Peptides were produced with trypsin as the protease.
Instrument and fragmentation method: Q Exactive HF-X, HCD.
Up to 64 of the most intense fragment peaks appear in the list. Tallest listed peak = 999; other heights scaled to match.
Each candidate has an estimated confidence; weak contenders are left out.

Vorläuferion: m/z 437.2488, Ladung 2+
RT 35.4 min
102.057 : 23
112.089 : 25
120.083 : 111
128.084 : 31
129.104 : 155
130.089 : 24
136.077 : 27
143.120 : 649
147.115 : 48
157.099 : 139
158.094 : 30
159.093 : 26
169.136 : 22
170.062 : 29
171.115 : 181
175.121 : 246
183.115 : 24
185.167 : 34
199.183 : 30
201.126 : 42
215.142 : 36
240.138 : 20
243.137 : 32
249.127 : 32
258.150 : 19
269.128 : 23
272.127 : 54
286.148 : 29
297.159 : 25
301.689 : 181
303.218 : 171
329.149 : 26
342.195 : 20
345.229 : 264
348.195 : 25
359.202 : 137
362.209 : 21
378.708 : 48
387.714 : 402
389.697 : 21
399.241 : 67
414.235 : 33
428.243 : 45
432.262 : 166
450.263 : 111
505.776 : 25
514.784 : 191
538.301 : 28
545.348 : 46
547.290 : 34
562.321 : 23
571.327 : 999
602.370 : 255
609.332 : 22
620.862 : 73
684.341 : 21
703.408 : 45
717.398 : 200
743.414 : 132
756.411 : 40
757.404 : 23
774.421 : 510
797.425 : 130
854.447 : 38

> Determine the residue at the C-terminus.
Arginine [R].

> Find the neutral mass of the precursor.
Taking the proton mass 1.00728 off the m/z and then multiplying by 2 gives 872.483 Da.

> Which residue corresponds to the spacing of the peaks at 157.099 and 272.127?
Taking the difference yields 115.028, in agreement with aspartate (D), residue mass 115.027.

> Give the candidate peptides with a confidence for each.
VGDGIEKR (prob. 99%)

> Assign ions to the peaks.
175.12 -> y1, 303.22 -> y2, 432.26 -> y3, 545.35 -> y4, 602.37 -> y5, 301.69 -> y5²⁺, 717.40 -> y6, 359.20 -> y6²⁺, 774.42 -> y7, 387.71 -> y7²⁺, 157.10 -> b2, 272.13 -> b3, 329.15 -> b4, 158.09 -> y1-NH3, 756.41 -> y7-H2O, 378.71 -> y7-H2O²⁺, 129.10 -> a2, 428.24 -> prec-H2O²⁺, 143.12 -> internal GI-CO, 171.12 -> internal GI, 215.14 -> internal IE-CO, 240.14 -> internal EK-H2O, 243.14 -> internal IE, 258.15 -> internal EK, 102.06 -> immonium E, 112.09 -> immonium R-NH3

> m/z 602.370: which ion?
The peak at m/z 602.370 belongs to y5, i.e. the last 5 residues (GIEKR), charge 1+.